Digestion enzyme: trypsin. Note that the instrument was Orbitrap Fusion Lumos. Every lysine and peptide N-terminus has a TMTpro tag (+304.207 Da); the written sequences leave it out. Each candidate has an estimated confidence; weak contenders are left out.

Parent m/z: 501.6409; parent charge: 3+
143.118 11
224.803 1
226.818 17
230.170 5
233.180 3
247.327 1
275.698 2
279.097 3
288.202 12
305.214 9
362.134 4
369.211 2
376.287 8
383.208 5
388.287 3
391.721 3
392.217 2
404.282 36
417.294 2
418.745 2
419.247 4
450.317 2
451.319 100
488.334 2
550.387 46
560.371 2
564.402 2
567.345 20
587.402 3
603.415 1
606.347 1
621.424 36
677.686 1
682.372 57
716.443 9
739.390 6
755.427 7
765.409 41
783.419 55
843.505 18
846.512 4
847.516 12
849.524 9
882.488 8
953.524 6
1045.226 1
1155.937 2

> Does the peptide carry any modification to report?
Modifications to report: none.

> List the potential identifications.
* VYDTVAVK - confident, 99%

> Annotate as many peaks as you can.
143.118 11 n/a
224.803 1 n/a
226.818 17 n/a
230.170 5 n/a
233.180 3 n/a
247.327 1 n/a
275.698 2 y2^2
279.097 3 int(YD)
288.202 12 n/a
305.214 9 intact tag
362.134 4 n/a
369.211 2 n/a
376.287 8 a1
383.208 5 n/a
388.287 3 n/a
391.721 3 n/a
392.217 2 n/a
404.282 36 b1
417.294 2 n/a
418.745 2 n/a
419.247 4 n/a
450.317 2 n/a
451.319 100 y1
488.334 2 n/a
550.387 46 y2
560.371 2 n/a
564.402 2 n/a
567.345 20 b2
587.402 3 n/a
603.415 1 y3-H2O
606.347 1 n/a
621.424 36 y3
677.686 1 n/a
682.372 57 b3
716.443 9 n/a
739.390 6 n/a
755.427 7 a4
765.409 41 b4-H2O
783.419 55 b4
843.505 18 n/a
846.512 4 n/a
847.516 12 n/a
849.524 9 n/a
882.488 8 b5
953.524 6 b6
1045.226 1 n/a
1155.937 2 n/a

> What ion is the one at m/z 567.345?
m/z 567.345 is assigned as b2, that is, the first 2 residues (VY), charge 1+.